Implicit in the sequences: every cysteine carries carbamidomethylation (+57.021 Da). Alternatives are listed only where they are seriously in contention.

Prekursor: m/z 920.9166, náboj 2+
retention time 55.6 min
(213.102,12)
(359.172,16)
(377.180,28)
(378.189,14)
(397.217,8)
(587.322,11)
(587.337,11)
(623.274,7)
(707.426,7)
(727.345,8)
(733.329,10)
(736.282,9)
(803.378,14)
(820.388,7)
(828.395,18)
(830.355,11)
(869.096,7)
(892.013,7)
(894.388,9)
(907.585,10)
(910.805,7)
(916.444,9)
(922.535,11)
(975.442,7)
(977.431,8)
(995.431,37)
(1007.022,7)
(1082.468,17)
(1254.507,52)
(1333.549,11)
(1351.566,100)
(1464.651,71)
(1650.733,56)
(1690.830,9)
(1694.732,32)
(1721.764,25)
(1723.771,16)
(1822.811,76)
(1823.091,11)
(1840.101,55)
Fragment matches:
- y3-H2O+, 359.172
- y3+, 377.180
- y5+, 587.322
- y8-H2O+, 828.395
- b7-H2O+, 830.355
- y9-H2O+, 975.442
- b8-H2O+, 977.431
- b8+, 995.431
- b9+, 1082.468
- b11+, 1254.507
- b12-H2O+, 1333.549
- b12+, 1351.566
- b13+, 1464.651
- b14+, 1650.733
- b15+, 1721.764
Match: TPEYDELFSGDPIWAT, 0.90
PTMs: none; Formula: C85H117N17O29; Calculated monoisotopic mass: 1839.8203 Da; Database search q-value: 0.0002; Protein's organism: Escherichia coli; Peptide ends: one end was not made by the enzyme

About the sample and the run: Species in the dataset: Saccharomyces cerevisiae and Escherichia coli str. K-12 substr. W3110. Ball-mill lysis, acetone or methanol/chloroform protein extraction, click-chemistry biotin tagging, enrichment on amino acid-blocked streptavidin beads with DTT elution, FASP tryptic digestion; nanoLC timsTOF Pro in PASEF mode. Recorded for this sample: extract: newly synthesised protein eluate (amino acid-blocked streptavidin beads). Cleaved with trypsin. The data come from Bruker Daltonics timsTOF series.